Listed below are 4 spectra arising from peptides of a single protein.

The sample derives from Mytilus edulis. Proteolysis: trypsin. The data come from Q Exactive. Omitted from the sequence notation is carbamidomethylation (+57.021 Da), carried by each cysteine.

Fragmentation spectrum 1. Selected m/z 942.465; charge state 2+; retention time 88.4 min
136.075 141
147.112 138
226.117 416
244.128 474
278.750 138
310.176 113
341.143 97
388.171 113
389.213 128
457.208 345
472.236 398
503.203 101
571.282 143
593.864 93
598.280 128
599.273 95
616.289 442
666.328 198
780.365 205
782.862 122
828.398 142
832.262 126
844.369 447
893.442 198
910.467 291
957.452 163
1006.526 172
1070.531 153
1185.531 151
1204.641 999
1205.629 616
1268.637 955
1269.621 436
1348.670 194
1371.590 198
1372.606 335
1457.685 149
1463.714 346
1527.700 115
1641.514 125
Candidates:
* IDKDGSPTLLNCLM[+15.9949]YK - confident
Peaks accounted for:
136.08,immonium Y
147.11,y1+
310.18,y2+
457.21,y3+
472.24,b4+
598.28,b6-H2O+
599.27,b6-NH3+
616.29,b6+
666.33,y5-CH4SO+
780.37,y6-CH4SO+
828.40,y14++
844.37,y6+
910.47,b9-NH3+
957.45,y7+
1006.53,y8-CH4SO+
1070.53,y8+
1268.64,y10+
1463.71,y13-CH4SO+
1527.70,y13+

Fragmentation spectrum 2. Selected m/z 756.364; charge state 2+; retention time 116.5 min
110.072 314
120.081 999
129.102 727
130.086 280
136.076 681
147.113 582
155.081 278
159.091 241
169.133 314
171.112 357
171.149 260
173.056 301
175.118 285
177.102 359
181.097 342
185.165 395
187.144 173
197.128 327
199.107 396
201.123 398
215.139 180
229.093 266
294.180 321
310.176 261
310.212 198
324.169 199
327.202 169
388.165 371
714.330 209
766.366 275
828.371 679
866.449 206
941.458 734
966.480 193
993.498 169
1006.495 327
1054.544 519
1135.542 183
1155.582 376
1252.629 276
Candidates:
* DGSPTLLNCLMYK - confident
Peaks accounted for:
129.10,y1-H2O+
130.09,y1-NH3+
136.08,immonium Y
147.11,y1+
173.06,b2+
310.18,y2+
388.17,int(LNC)
714.33,y5+
828.37,y6+
941.46,y7+
1054.54,y8+
1155.58,y9+

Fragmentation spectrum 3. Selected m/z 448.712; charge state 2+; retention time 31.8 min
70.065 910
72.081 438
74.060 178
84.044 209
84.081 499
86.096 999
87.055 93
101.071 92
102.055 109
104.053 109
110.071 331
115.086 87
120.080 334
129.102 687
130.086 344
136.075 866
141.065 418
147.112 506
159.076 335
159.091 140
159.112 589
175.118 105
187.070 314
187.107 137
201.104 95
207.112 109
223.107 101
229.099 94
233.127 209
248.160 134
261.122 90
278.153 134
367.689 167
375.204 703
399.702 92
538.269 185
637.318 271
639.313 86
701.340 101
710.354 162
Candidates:
* ADATYPMK - confident
Peaks accounted for:
70.07,immonium P
74.06,immonium T
84.08,immonium K-NH3
104.05,immonium M
129.10,y1-H2O+
130.09,y1-NH3+
136.08,immonium Y
147.11,y1+
159.08,a2+
187.07,b2+
201.10,int(PM-CO)
229.10,int(PM)
261.12,y2-NH3+
278.15,y2+
375.20,y3+
538.27,y4+
639.31,y5+
710.35,y6+

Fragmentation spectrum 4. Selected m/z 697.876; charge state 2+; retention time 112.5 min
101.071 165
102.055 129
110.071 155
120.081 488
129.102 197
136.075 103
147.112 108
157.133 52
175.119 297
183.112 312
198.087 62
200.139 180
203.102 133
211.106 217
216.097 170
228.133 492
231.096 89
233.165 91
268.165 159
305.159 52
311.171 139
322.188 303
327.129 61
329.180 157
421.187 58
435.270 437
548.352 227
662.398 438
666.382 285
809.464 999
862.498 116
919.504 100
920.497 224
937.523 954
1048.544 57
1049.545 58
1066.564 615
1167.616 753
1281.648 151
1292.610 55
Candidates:
* LNTEQFNILFR - confident
Peaks accounted for:
101.07,immonium Q
102.06,immonium E
120.08,immonium F
175.12,y1+
198.09,int(NT-H2O)
200.14,a2+
203.10,int(TE-CO)
211.11,b2-NH3+
216.10,int(NT)
228.13,b2+
231.10,int(TE)
305.16,y2-NH3+
311.17,b3-H2O+
322.19,y2+
329.18,b3+
435.27,y3+
548.35,y4+
662.40,y5+
809.46,y6+
920.50,y7-NH3+
937.52,y7+
1048.54,y8-H2O+
1049.55,y8-NH3+
1066.56,y8+
1167.62,y9+
1281.65,y10+

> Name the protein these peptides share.
Dolichyl-diphosphooligosaccharide--protein glycosyltransferase subunit STT3A (MEDL_68495, A0A8S3VH14).

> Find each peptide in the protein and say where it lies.
LNTEQFNILFR (690-700), ADATYPMK (844-851), IDKDGSPTLLNCLMYK (1024-1039), DGSPTLLNCLMYK (1027-1039).

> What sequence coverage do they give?
The sequence coverage is 35 of 1100 residues, equal to 3%.